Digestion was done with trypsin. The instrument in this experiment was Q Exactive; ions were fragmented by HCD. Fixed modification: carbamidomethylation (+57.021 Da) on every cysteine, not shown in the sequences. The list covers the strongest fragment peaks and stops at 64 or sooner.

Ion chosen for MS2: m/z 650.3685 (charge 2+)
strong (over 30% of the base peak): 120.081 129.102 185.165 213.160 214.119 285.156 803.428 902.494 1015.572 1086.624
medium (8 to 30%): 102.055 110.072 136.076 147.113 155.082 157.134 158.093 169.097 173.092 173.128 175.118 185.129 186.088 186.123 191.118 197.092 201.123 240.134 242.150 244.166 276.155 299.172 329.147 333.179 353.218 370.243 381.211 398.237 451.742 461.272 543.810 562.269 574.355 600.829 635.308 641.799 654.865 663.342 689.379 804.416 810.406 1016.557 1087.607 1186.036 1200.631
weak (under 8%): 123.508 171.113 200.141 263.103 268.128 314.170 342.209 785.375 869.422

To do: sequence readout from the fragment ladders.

The neutral mass is 1298.722 Da for the 2+ precursor at m/z 650.3685.

Here is the y series, read from the C-terminus and starting from water plus a proton (19.018):
y1 147.113: +128.095 = K
y2 276.155: +129.042 = E
y3 333.179: +57.024 = G
y4 461.272: +128.093 = K
y5 574.355: +113.083 = L/I
y6 689.379: +115.024 = D
y7 803.428: +114.049 = N
y8 902.494: +99.066 = V
y9 1015.572: +113.078 = L/I
y10 1086.624: +71.052 = A
Remaining mass between the last y ion and MH+: 213.11 = a gap (could be G + R, or N + V, in either order)

b series, read from the N-terminus, starting from a proton (1.007):
b2 214.119: +213.112 = a gap (could be G + R, or N + V, in either order)
b3 285.156: +71.037 = A
b4 398.237: +113.081 = L/I

Sequence with mass gaps: [213.112]ALVNDLKGEK. L = Leu or Ile.

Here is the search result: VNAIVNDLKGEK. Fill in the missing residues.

213.112 = VN (calculated 213.111)
Peptide mass: 1298.719 Da (calculated).

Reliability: 99%
Ions assigned: 102.055 imm. E | 129.102 y1-H2O | 147.113 y1 | 157.134 internal AI-CO | 158.093 internal NA-CO | 185.129 internal AI | 185.165 internal IV-CO | 186.088 internal NA | 186.123 a2 | 197.092 b2-NH3 | 213.160 internal IV | 214.119 b2 | 268.128 b3-NH3 | 276.155 y2 | 285.156 b3 | 299.172 internal NAI | 329.147 internal VND | 333.179 y3 | 370.243 a4 | 381.211 b4-NH3 | 398.237 b4 | 451.742 y8 2+ | 461.272 y4 | 543.810 y10 2+ | 574.355 y5 | 600.829 y11 2+ | 689.379 y6 | 803.428 y7 | 902.494 y8 | 1015.572 y9 | 1086.624 y10